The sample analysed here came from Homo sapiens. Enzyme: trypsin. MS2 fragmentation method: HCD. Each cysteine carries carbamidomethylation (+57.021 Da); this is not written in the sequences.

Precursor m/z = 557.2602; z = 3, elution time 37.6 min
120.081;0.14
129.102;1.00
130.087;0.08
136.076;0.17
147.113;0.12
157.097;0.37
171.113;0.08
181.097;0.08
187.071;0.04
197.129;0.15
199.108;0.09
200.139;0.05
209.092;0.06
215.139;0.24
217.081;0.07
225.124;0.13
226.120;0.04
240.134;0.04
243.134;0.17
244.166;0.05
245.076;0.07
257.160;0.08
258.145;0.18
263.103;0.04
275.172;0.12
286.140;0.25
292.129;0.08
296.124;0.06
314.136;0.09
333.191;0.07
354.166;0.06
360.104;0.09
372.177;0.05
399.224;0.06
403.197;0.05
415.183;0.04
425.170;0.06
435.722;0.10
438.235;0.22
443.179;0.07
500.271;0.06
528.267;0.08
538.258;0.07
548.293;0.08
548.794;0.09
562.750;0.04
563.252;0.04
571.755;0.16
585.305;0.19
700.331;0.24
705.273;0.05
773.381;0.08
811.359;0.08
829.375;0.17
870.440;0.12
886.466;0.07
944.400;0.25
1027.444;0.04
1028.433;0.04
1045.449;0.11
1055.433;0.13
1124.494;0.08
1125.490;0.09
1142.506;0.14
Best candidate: GVELEPTDQ[Deamidated]DFYQK, probability 99%
Modified residues: deamidation on Q9 | Elemental formula: C74H108N16O28 | Calculated mass: 1668.7519 Da | Error: +4.1 ppm | Protein match: G protein-coupled receptor kinase 6 (GRK6, P43250) | Location: 488-501 | Species: Homo sapiens | Residues whose order the peaks leave open: G1-V2
Fragment assignments:
ion	m/z
imm(F)	120.081
a2	129.102
y1-NH3	130.087
imm(Y)	136.076
y1	147.113
b2	157.097
internal PT-CO	171.113
internal PT-H2O	181.097
internal PT	199.108
internal EL-CO	215.139
internal TD	217.081
internal EL-H2O	225.124
internal EL	243.134
internal DQ[Deamidated]	245.076
y2-H2O	257.160
a3	258.145
internal DF	263.103
y2	275.172
b3	286.140
internal YQ	292.129
internal PTD-H2O	296.124
internal PTD	314.136
internal ELE-H2O	354.166
internal DQ[Deamidated]D	360.104
internal ELE	372.177
b4	399.224
y3	438.235
internal EPTD	443.179
a5	500.271
b5	528.267
y9-H2O++	562.750
y9-H2O++ isotope	563.252
y9++	571.755
y4	585.305
y5	700.331
internal PTDQ[Deamidated]DF	705.273
y6-H2O	811.359
y6	829.375
y7	944.400
y8-H2O	1027.444
y8	1045.449
y9-H2O	1124.494
y9-H2O isotope	1125.490
y9	1142.506